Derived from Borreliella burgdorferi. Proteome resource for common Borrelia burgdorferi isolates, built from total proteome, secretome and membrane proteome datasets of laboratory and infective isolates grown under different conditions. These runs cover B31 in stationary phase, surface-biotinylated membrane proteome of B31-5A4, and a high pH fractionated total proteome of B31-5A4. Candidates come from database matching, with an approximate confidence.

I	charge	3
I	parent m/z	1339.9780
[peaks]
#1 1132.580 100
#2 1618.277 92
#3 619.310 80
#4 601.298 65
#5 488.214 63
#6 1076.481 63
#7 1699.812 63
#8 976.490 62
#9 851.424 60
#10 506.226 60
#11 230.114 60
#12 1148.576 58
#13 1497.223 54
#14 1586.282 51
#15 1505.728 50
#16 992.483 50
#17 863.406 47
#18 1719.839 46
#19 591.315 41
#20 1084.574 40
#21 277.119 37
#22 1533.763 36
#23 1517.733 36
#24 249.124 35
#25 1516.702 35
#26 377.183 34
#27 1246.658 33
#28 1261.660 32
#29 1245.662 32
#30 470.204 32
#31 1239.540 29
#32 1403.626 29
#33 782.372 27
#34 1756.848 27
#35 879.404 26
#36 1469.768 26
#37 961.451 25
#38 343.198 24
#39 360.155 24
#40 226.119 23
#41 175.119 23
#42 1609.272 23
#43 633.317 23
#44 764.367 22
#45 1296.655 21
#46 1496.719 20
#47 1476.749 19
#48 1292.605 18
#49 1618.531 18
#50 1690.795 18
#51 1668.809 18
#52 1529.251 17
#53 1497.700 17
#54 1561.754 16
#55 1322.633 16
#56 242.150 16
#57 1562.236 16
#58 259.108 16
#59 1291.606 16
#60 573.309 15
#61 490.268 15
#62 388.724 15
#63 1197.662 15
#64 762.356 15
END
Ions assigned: 175.119 y1+, 633.317 y6+, 762.356 y7+, 863.406 y8+, 976.490 y9+, 1132.580 y11+, 1245.662 y12+, 1719.839 y16+, 1505.728 y27++, 1618.277 y29++, 1699.812 y30++, 277.119 b2+, 506.226 b4+, 619.310 b5+, 782.372 b6+, 851.424 y16-H2O++, 1496.719 y27-H2O++, 1497.223 y27-NH3++, 1609.272 y29-H2O++, 1690.795 y30-H2O++, 259.108 b2-H2O+, 360.155 b3-H2O+, 488.214 b4-H2O+, 601.298 b5-H2O+, 764.367 b6-H2O+, 249.124 a2+, 591.315 a5+, 226.119 int PQ, 230.114 int TQ, 242.150 int QI, 343.198 int TQI, 377.183 int FTQ, 490.268 int FTQI, 1246.658 y12+ M+1, 1497.700 y27-NH3++ M+1
Best hit: EFTQIYPQPSWVEHDPTEIW(ox)GSQLGVITEAMANAR isolated at M+1 (prob. 85%) or EFTQIYPQPSW(ox)VEHDPTEIWGSQLGVITEAMANAR isolated at M+1 (prob. 10%)
These differ only in where the modification sits.
PTMs: oxidation on W20 | Chemical formula: C180H266N46O57S | Calculated mass: 4015.9051 Da | Bonds covered: 13 of 34 | Precursor neutral mass: 4016.912 Da (M+1 peak) | Order taken from the database: E1-F2, T3-Q4, P7-Q8, P9-I19, W20-Q23, G25-V26, A30-A34